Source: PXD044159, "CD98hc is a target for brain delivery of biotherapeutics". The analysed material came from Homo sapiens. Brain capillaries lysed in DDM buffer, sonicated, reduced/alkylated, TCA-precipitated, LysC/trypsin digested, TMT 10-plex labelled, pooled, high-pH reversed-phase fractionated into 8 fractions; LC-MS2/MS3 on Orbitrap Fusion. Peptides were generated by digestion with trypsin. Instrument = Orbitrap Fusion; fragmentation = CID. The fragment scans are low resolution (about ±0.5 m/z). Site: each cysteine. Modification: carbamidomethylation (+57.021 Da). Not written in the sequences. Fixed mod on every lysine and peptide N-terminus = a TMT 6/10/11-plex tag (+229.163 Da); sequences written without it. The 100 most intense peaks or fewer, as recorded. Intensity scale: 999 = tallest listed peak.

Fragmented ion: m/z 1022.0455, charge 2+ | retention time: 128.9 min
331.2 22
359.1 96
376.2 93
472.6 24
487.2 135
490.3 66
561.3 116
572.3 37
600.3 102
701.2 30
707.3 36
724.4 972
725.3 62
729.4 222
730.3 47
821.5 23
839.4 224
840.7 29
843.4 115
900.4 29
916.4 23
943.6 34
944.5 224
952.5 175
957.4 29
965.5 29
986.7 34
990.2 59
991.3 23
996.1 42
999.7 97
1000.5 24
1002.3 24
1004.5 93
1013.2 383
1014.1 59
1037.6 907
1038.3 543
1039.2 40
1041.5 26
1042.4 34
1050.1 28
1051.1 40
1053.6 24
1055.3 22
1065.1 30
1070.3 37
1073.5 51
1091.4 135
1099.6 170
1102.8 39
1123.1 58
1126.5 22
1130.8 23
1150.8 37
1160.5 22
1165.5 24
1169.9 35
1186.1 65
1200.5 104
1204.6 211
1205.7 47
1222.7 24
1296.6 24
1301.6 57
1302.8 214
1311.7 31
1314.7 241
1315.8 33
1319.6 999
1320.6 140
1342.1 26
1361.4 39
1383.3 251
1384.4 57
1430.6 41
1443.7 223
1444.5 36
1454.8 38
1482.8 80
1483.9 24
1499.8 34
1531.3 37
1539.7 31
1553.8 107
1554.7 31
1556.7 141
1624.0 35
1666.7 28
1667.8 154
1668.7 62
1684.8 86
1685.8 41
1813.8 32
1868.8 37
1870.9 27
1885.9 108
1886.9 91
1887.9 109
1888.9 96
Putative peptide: EQLENTFLDYANK
Match probability: 0.99
Chemical formula: C86[13C]8H145N19[15N]2O29 | Calculated monoisotopic mass: 2042.0726 Da | Precursor error: +1.9 ppm | Matched intensity: 61% | Cleavages seen: 12 of 12 | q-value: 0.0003 | Source protein: Calcium homeostasis modulator protein 5 (CALHM5, Q8N5C1) | Precursor neutral mass: 2042.076 Da | Stretches of unproven order: none
Peak assignments:
ion	m/z
a(1)	331.2
b(1)	359.1
y(1)	376.2
b(2)	487.2
y(2)	490.3
y(3)	561.3
a(3)	572.3
b(3)	600.3
y(4)-NH3	707.3
y(4)	724.4
y(4)+i	725.3
b(4)	729.4
b(4)+i	730.3
y(5)-H2O	821.5
y(5)	839.4
b(5)	843.4
a(6)	916.4
b(6)	944.5
y(6)	952.5
precursor-H2O^2	1013.2
b(7)-H2O	1073.5
b(7)	1091.4
y(7)	1099.6
y(8)	1200.5
b(8)	1204.6
b(8)+i	1205.7
y(9)-H2O	1296.6
b(9)-H2O	1301.6
y(9)	1314.7
y(9)+i	1315.8
b(9)	1319.6
b(9)+i	1320.6
y(10)	1443.7
y(10)+i	1444.5
b(10)	1482.8
b(10)+i	1483.9
y(11)-NH3	1539.7
b(11)	1553.8
b(11)+i	1554.7
y(11)	1556.7
b(12)	1667.8
b(12)+i	1668.7
y(12)	1684.8
y(12)+i	1685.8